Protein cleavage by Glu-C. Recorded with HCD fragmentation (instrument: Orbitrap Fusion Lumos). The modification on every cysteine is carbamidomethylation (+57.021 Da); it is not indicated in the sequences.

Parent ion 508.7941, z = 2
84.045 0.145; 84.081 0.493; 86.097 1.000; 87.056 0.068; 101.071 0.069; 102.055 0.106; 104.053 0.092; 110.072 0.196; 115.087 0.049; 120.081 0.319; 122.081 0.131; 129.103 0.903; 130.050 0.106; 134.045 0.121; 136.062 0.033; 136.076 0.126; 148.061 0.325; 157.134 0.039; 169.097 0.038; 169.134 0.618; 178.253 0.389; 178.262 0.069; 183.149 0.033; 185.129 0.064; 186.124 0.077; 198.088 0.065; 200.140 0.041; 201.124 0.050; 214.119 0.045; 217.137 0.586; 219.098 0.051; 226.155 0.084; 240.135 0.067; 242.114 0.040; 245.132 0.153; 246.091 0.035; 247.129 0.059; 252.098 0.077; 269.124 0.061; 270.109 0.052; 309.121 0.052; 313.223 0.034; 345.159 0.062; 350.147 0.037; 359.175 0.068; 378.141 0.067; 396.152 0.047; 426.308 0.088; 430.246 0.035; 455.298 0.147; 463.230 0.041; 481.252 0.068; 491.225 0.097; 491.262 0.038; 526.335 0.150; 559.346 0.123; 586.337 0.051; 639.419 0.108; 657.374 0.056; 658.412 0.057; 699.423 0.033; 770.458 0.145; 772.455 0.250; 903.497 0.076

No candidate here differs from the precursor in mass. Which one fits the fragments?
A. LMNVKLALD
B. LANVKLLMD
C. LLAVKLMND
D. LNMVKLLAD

Which one? A, LMNVKLALD. Match counts for b and y ions: 11 for A, 6 for B, 2 for C and 7 for D.

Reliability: confident
Peak labels: imm K-NH3 = 84.081, imm L/I = 86.097, imm N = 87.056, imm M = 104.053, y1+ = 134.045, a2+ = 217.137, b2+ = 245.132, y2+ = 247.129, int(KLA) = 313.223, int(MNV) = 345.159, b3+ = 359.175, int(KLAL) = 426.308, int(NVKL) = 455.298, y5+ = 559.346, b5+ = 586.337, y6+ = 658.412, b6+ = 699.423, b7+ = 770.458, y7+ = 772.455, y8+ = 903.497